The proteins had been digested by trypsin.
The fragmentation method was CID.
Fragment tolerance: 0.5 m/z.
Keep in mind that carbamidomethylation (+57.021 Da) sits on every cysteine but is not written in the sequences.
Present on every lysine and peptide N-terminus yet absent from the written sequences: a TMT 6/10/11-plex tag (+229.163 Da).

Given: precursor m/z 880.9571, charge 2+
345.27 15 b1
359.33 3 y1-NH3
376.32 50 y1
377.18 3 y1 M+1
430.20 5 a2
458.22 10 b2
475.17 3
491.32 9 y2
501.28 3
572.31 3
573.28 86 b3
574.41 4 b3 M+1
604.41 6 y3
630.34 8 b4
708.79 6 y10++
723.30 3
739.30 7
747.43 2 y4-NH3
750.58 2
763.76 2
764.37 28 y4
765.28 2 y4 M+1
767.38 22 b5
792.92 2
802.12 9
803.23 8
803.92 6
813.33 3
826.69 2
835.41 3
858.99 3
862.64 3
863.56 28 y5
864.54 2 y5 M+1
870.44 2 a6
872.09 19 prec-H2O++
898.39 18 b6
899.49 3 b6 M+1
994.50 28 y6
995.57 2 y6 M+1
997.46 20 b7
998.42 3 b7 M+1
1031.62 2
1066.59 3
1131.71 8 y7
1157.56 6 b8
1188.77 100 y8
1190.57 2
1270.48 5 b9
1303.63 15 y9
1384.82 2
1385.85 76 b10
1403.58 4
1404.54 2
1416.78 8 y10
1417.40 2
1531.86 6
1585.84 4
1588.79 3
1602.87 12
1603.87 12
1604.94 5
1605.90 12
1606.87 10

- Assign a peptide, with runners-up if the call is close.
  DIDGHMVCLDK
Estimated probability: 0.99
Other possibilities: none close